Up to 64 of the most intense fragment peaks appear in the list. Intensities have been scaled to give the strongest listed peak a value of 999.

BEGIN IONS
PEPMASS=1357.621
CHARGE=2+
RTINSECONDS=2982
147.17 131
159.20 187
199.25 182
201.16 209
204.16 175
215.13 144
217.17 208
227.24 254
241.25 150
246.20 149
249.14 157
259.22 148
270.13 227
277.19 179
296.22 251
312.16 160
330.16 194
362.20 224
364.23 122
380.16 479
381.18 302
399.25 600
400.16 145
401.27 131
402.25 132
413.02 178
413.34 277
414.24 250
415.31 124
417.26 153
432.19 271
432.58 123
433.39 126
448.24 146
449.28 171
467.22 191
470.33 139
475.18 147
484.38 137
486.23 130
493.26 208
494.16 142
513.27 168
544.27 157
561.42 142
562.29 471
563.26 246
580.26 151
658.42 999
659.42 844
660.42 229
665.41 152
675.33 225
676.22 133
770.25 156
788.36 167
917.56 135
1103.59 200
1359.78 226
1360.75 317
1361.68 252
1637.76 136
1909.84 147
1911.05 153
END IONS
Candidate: ISLSEYIGDVYDGAEGEEEPEWVK (prob. 0.90)
Modifications: none
Calculated mass: 2713.2283 Da
Share of listed intensity explained: 26%
Backbone bonds with an ion: 8 of 23
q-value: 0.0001
Protein match: Reticulocalbin-3 (411647, A0A7M7R8D8)
Residues: 217-240
Explained peaks: y1 147.17, y2 246.20, y3 432.19, y4 561.42, y5 658.42, y12 1359.78, y14 1637.76, b2 201.16, y4-NH3 544.27, y16-H2O^2+ 917.56, b3-H2O 296.22, b6-H2O 675.33, b7-H2O 788.36, b18-H2O 1909.84, a6 665.41, Imm-W 159.20

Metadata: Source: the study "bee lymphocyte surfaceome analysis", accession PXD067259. Taxonomy: Apis mellifera. Recorded for this sample: material: hemocytes; extract: cell-surface tryptic shaving peptides. Peptides were generated by digestion with trypsin. Instrument: Orbitrap Exploris 240, HCD. Fragment tolerance: 0.5 m/z.